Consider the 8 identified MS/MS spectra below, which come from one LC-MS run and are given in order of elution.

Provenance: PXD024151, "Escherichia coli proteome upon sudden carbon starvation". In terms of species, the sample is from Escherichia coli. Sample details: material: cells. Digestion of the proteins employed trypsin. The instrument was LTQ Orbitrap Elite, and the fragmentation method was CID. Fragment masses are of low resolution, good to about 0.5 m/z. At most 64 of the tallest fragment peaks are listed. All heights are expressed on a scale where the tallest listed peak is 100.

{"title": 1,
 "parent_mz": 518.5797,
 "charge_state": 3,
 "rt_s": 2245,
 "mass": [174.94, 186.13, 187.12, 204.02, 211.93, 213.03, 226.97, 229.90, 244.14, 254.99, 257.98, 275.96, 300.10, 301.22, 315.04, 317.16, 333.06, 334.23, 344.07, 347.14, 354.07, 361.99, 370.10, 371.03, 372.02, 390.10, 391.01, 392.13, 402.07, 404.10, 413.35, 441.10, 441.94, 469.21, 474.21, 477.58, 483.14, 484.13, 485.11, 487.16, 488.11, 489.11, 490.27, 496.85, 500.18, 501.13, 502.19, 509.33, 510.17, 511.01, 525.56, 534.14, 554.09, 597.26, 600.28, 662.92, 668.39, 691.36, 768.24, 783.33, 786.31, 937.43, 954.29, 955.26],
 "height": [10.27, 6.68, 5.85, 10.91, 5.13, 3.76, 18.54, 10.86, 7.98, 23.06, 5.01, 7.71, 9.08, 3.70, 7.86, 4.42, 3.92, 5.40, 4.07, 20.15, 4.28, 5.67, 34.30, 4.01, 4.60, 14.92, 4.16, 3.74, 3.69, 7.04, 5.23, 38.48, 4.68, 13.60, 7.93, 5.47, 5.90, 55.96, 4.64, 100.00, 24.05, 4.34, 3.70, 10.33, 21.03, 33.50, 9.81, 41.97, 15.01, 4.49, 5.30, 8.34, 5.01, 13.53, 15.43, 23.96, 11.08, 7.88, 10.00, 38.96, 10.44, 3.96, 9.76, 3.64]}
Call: DNSGHTGVGEIPGGEK 0.99
Annotated peaks: 229.90 = b2 | 244.14 = y5^2 | 300.10 = b3-17 | 317.16 = b3 | 333.06 = y3 | 390.10 = y4 | 391.01 = y4 M+1 | 469.21 = y5-18 or b10-17^2 | 477.58 = b10^2 | 483.14 = a5 | 487.16 = y5 | 488.11 = y5 M+1 | 534.14 = b11^2 | 600.28 = y6 | 662.92 = y14^2 | 768.24 = b8 | 786.31 = y8 | 954.29 = b10 | 955.26 = b10 M+1

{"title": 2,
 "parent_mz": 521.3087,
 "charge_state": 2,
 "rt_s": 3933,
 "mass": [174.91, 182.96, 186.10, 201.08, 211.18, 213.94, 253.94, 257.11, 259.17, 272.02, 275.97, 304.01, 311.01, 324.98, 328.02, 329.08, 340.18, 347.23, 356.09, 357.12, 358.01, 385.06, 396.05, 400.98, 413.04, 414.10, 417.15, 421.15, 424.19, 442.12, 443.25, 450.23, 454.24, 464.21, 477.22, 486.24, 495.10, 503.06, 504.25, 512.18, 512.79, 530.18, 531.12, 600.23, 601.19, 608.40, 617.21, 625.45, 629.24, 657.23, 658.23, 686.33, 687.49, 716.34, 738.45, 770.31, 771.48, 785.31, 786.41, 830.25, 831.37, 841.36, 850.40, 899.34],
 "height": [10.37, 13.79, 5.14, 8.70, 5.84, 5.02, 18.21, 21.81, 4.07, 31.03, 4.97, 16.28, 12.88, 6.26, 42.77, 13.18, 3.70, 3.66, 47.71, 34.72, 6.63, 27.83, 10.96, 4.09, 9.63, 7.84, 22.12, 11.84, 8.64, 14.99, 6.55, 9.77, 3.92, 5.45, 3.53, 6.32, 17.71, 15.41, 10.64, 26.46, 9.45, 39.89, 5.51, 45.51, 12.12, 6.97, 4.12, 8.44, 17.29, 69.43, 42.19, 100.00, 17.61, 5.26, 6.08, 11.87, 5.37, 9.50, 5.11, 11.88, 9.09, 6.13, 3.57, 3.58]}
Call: AANVGVIIER 0.99
Annotated peaks: 174.91 = y1 | 257.11 = b3 | 304.01 = y2 | 356.09 = b4 | 396.05 = b5-17 | 413.04 = b5 | 417.15 = y3 | 450.23 = y8^2 | 495.10 = b6-17 | 530.18 = y4 | 531.12 = y4 M+1 | 608.40 = b7-17 | 629.24 = y5 | 686.33 = y6 | 687.49 = y6 M+1 | 738.45 = b8 | 785.31 = y7 | 786.41 = y7 M+1 | 850.40 = b9-17

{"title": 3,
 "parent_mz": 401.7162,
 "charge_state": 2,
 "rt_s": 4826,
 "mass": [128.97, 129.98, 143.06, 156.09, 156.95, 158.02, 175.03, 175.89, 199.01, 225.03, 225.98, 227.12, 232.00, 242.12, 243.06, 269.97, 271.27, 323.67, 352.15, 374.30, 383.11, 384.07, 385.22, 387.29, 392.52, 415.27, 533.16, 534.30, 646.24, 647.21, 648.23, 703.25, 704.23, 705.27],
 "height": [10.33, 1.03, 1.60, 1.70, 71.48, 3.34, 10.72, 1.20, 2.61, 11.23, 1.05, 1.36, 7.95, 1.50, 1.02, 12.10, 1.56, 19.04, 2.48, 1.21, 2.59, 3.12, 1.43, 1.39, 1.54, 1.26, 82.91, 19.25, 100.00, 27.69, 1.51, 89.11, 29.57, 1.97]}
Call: QPFTPGR 0.85 / none of these 0.15
Annotated peaks: 156.95 = y1-18 | 175.03 = y1 | 232.00 = y2

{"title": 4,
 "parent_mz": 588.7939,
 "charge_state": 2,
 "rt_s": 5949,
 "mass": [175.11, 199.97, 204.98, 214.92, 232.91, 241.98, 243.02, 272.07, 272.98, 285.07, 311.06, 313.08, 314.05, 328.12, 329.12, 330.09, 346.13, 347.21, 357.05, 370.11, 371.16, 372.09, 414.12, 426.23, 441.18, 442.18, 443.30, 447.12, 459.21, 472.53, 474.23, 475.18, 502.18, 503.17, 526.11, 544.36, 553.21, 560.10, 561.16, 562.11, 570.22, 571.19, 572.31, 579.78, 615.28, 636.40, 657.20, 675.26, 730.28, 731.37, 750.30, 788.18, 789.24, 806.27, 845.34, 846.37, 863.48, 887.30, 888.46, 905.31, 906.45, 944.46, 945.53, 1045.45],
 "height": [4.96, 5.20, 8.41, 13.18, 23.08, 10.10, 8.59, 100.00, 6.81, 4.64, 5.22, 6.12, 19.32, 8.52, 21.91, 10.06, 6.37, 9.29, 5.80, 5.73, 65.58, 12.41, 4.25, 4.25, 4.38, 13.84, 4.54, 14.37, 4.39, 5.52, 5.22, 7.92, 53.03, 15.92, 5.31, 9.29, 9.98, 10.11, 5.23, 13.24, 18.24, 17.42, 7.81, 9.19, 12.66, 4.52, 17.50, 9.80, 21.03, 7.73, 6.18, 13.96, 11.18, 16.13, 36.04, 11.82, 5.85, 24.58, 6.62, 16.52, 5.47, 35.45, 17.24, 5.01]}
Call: MTVDDIMVPR 0.99
Annotated peaks: 175.11 = y1 | 204.98 = a2 | 214.92 = b2-18 | 232.91 = b2 | 272.07 = y2 | 314.05 = b3-18 | 371.16 = y3 | 372.09 = y3 M+1 | 414.12 = y7-18^2 | 447.12 = b4 | 502.18 = y4 | 503.17 = y4 M+1 | 562.11 = b5 | 579.78 = precursor-18^2 | 615.28 = y5 | 657.20 = b6-18 | 675.26 = b6 | 730.28 = y6 | 731.37 = y6 M+1 | 788.18 = b7-18 | 806.27 = b7 | 845.34 = y7 | 846.37 = y7 M+1 | 887.30 = b8-18 | 888.46 = b8-18 M+1 | 905.31 = b8 | 906.45 = b8 M+1 | 944.46 = y8 | 945.53 = y8 M+1 | 1045.45 = y9

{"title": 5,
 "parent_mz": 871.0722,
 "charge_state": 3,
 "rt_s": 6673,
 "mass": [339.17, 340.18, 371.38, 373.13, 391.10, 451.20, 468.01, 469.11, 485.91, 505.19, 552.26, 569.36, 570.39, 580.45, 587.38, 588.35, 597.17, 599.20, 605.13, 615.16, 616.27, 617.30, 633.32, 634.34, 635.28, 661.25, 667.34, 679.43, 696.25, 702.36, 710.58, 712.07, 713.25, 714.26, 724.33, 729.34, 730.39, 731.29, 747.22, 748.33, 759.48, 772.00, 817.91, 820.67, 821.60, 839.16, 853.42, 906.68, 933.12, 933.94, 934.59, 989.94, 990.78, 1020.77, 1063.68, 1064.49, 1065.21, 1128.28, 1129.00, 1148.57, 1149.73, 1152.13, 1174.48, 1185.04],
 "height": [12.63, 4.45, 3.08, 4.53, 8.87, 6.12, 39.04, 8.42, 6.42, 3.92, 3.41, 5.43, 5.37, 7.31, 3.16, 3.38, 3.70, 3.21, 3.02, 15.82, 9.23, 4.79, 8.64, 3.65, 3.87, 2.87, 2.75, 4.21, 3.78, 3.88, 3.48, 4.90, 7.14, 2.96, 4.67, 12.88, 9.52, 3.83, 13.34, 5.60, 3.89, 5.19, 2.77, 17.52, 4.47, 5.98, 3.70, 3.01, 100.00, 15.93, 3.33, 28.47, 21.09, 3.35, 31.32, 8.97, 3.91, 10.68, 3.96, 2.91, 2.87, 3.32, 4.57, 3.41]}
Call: ELNEFNPQPGEFEQIDEEYKR 0.99
Annotated peaks: 339.17 = b3-18 | 468.01 = b4-18 | 469.11 = b4-18 M+1 | 615.16 = b5-18 | 633.32 = b5 | 634.34 = b5 M+1 | 724.33 = y5 | 729.34 = b6-18 | 747.22 = b6 | 748.33 = b6 M+1 | 820.67 = y13^2 | 839.16 = y6 | 933.12 = y15^2 | 989.94 = y16^2 | 1063.68 = y17^2 | 1128.28 = y18^2 | 1185.04 = y19^2

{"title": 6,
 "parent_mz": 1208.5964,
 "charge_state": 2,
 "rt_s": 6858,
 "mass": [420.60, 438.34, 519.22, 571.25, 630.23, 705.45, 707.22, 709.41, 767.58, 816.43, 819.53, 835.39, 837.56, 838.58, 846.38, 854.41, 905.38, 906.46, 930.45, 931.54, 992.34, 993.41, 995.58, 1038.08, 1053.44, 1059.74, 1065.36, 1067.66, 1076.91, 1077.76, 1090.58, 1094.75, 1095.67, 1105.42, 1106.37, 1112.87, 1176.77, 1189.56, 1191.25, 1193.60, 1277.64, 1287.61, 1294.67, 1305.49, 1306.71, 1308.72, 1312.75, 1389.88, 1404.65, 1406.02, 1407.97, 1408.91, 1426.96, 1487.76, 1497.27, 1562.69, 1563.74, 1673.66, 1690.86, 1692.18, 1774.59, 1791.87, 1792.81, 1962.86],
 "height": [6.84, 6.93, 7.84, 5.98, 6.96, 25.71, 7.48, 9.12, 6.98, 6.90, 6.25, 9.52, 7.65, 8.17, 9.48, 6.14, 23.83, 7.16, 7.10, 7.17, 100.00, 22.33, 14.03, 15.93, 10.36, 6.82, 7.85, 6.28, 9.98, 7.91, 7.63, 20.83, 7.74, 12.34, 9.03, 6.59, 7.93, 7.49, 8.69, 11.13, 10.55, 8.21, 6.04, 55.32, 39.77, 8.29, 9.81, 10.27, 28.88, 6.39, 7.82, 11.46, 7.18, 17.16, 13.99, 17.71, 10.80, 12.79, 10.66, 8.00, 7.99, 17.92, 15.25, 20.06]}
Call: (pyro)-QVTTPEQYPLSVNGVVTAC(cam)NQK 0.90
Annotated peaks: 767.58 = b7 | 816.43 = y15-18^2 | 930.45 = b8 | 1053.44 = y19^2 | 1090.58 = y10 | 1094.75 = y20-18^2 | 1189.56 = y11 | 1308.72 = b12-18 | 1389.88 = y13

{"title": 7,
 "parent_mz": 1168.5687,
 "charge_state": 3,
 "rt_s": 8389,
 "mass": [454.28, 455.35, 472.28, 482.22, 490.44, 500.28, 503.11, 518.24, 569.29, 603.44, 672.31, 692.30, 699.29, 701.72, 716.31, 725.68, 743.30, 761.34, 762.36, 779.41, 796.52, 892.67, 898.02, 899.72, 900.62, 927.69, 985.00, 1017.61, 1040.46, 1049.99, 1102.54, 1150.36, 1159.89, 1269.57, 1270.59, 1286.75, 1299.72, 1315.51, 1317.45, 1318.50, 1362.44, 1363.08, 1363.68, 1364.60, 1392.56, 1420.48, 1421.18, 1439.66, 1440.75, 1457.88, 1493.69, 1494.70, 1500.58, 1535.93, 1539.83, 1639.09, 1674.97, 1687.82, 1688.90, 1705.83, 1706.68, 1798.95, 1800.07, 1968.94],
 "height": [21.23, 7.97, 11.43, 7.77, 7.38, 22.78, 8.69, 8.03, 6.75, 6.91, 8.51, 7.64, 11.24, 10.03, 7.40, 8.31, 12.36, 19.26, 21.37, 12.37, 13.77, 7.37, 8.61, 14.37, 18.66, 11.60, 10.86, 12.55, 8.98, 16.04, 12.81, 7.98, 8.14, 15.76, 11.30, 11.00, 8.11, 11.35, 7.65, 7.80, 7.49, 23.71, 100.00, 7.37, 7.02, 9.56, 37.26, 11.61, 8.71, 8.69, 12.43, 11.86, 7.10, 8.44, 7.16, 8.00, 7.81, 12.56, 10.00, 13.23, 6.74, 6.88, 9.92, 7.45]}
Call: ETTWFNPGTTSLAEGLPYVGLTEQDVQDAHAR 0.90
Annotated peaks: 454.28 = y4 | 455.35 = y4 M+1 | 500.28 = b4-18 | 518.24 = b4 | 569.29 = y5 | 761.34 = b6-18 | 762.36 = b6-17 | 779.41 = b6 or y7-17 | 796.52 = y7 | 985.00 = y18^2 | 1049.99 = y19^2 | 1159.89 = b22-18^2 | 1269.57 = y11 | 1270.59 = y11 M+1 | 1363.08 = y26^2 | 1420.48 = y27^2 | 1439.66 = y13 | 1440.75 = y13 M+1 | 1493.69 = y28^2 | 1687.82 = y31^2 or b16-18 | 1705.83 = b16 | 1706.68 = b16 M+1 | 1798.95 = y16 | 1968.94 = y18

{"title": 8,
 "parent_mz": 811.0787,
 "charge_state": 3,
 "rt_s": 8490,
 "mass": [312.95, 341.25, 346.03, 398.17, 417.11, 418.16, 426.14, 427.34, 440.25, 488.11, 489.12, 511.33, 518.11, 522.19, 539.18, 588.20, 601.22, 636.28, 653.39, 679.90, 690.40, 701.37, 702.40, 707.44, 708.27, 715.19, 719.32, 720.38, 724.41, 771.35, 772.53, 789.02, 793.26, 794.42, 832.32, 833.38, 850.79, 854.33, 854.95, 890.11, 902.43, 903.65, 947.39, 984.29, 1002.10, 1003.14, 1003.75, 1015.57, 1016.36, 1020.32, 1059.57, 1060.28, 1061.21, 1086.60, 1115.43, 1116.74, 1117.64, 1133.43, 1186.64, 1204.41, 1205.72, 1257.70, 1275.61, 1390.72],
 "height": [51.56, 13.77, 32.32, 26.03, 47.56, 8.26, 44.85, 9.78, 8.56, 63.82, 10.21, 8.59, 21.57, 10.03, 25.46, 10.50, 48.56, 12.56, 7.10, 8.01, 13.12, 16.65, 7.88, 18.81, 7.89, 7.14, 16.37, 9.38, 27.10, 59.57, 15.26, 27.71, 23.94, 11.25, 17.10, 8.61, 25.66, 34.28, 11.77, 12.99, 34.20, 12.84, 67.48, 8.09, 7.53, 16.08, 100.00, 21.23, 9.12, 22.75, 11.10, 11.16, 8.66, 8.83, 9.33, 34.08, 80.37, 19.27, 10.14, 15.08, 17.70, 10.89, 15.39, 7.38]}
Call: VVNIINAMEPEMEKLSDEELK 0.99
Annotated peaks: 312.95 = b3 | 398.17 = a4 | 417.11 = y7^2 | 426.14 = b4 | 427.34 = b4 M+1 | 518.11 = y4 | 522.19 = b5-17 | 539.18 = b5 | 636.28 = b6-17 | 653.39 = b6 | 715.19 = y12-18^2 | 724.41 = y12^2 or b7 | 789.02 = y13^2 | 854.33 = y14^2 | 890.11 = y15^2 | 947.39 = y16^2 | 984.29 = b9 | 1003.75 = y17^2 | 1060.28 = y18^2 | 1086.60 = b19^2 | 1116.74 = y19^2 | 1204.41 = y10-17